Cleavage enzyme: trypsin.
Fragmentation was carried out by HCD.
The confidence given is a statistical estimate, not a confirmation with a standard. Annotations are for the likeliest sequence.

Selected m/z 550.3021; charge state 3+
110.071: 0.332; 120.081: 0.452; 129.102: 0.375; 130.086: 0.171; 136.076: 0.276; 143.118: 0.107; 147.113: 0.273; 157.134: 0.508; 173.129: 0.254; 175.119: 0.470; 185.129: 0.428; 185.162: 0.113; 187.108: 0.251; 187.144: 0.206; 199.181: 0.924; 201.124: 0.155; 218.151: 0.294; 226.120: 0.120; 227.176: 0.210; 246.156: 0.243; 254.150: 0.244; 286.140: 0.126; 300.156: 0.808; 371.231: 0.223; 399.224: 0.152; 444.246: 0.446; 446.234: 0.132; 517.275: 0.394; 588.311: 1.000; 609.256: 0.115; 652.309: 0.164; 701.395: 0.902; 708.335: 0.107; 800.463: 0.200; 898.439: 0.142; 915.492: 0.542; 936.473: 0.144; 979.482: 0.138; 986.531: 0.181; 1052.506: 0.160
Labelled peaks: y1 +K 147.113 | y2 +A 218.151 | y4 +PE 444.246 | y9 1052.506 | b2 +LI 227.176 | y1-H2O 129.102 | y1-NH3 130.086 | y2-NH3 201.124 | a2 199.181 | internal ASLV 371.231 | Imm-H 110.071
Candidate: LIASLVDEHNIPEAK, 0.90
PTMs: none; Chemical formula: C73H121N19O24; Monoisotopic mass: 1647.8832 Da; Precursor error: +0.8 ppm; Explained intensity: 29%; Cleavages seen: 5 of 14; Precursor neutral mass: 1647.884 Da